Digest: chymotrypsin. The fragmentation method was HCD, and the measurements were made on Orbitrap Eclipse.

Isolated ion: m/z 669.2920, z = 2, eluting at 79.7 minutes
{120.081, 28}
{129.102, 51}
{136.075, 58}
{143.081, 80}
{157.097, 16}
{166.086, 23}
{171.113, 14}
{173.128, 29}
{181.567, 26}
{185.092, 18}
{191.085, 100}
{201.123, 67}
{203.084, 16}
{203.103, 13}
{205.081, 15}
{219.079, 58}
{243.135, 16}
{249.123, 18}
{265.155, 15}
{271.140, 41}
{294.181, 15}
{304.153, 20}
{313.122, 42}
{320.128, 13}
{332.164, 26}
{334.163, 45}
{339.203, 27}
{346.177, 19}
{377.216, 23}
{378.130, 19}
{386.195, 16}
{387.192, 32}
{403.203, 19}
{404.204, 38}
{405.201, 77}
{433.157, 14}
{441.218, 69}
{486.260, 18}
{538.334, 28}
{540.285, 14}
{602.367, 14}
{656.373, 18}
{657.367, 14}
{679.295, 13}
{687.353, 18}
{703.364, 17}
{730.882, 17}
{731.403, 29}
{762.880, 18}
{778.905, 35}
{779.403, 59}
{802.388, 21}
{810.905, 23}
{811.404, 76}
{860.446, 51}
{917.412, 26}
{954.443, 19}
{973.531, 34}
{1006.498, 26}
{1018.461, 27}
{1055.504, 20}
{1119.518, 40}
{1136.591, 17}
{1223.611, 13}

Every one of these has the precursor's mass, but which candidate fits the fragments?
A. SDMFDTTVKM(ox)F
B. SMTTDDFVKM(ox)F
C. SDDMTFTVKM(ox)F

B = SMTTDDFVKM(ox)F. b and y ions with a match: 4 for A, 11 for B and 4 for C.

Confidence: 0.99
What each peak is: 120.081 -> Imm-F | 166.086 -> y1 | 191.085 -> a2 | 219.079 -> b2 | 249.123 -> y2-64 | 313.122 -> y2 | 320.128 -> b3 | 378.130 -> int(DDF) | 433.157 -> int(TTDD) | 441.218 -> y3 | 540.285 -> y4 | 687.353 -> y5 | 802.388 -> y6 | 917.412 -> y7 | 1018.461 -> y8 | 1055.504 -> y9-64 | 1119.518 -> y9